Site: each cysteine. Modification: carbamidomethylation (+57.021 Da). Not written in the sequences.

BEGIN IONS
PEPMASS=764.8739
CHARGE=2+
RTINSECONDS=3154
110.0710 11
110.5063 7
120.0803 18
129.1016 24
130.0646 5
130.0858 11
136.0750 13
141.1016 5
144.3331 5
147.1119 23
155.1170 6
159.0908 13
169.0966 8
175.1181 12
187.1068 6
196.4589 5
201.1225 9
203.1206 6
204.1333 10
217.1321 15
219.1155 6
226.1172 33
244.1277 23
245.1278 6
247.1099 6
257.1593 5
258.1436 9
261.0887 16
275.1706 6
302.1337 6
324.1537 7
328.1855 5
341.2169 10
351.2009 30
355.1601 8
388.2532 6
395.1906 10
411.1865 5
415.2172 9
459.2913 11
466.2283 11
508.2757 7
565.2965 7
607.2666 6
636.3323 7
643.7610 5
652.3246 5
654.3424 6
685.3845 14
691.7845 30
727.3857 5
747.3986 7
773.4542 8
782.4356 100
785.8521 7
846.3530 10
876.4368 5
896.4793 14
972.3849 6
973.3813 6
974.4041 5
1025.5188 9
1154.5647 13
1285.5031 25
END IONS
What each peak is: {"y1-H2O": 129.1016, "y1-NH3": 130.0858, "y1": 147.1119, "b3-H2O": 226.1172, "b3": 244.1277, "y2-H2O": 257.1593, "y2-NH3": 258.1436, "y2": 275.1706, "internal-PPE": 324.1537, "y3": 388.2532, "internal-PPEA": 395.1906, "y4": 459.2913, "internal-PPEAL": 508.2757, "internal-PPEALQ": 636.3323, "y6": 685.3845, "y7": 782.4356, "y8": 896.4793, "y9": 1025.5188, "y10": 1154.5647}
Proposed peptide: GSVMEENPPEALQK (99%)
Modifications: none; Elemental formula: C64H105N17O24S; Theoretical neutral mass: 1527.7239 Da; Matched intensity: 44%; From protein: Glycogen debranching enzyme (AGL, A0A671UFB2); Stretches of unproven order: G1-V3, P9-E10

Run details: The material is from Sparus aurata. Sample details: material: skin mucus; treatment: hypoxia. Proteins were cut into peptides with trypsin. The spectra were recorded on Q Exactive.